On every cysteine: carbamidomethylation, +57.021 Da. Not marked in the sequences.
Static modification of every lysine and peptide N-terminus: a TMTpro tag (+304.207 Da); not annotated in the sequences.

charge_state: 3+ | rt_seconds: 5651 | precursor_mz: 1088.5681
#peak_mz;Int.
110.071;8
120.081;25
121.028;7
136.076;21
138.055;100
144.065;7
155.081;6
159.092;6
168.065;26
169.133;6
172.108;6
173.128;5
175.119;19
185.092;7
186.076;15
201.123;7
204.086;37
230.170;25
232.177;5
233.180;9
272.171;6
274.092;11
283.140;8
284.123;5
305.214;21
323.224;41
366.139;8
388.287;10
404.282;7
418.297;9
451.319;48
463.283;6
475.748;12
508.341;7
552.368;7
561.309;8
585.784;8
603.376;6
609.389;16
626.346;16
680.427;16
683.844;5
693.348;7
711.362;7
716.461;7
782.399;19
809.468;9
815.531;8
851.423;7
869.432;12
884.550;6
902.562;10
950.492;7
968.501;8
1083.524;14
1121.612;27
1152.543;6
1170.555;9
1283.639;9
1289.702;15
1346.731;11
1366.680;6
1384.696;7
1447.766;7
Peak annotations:
m/z 451.319: y1+
m/z 552.368: y2+
m/z 609.389: y3+
m/z 680.427: y4+
m/z 809.468: y5+
m/z 1121.612: y8+
m/z 561.309: y8++
m/z 1289.702: y10+
m/z 1346.731: y11+
m/z 1447.766: y12+
m/z 711.362: b3+
m/z 782.399: b4+
m/z 869.432: b5+
m/z 968.501: b6+
m/z 1083.524: b7+
m/z 1170.555: b8+
m/z 1283.639: b9+
m/z 1384.696: b10+
m/z 693.348: b3-H2O+
m/z 851.423: b5-H2O+
m/z 950.492: b6-H2O+
m/z 1152.543: b8-H2O+
m/z 1366.680: b10-H2O+
m/z 120.081: imm F
m/z 136.076: imm Y
m/z 305.214: intact tag
Ranked matches:
1. NYEASVDSLTFSVVTGPAPSQEAGTK, 99%
Error: -0.9 ppm | Intensity explained: 41% | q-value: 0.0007 | Source protein: Protein-glutamine gamma-glutamyltransferase 2 (TGM2, P21980) | Position in protein: 49-74 | Species: Homo sapiens | Order not shown by the fragments: N1-E3, F11-V14, P17-A18, P19-Q21

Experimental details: Material from Homo sapiens was analysed. enzyme=trypsin. Acquisition details: instrument Orbitrap Exploris 480, fragmentation HCD.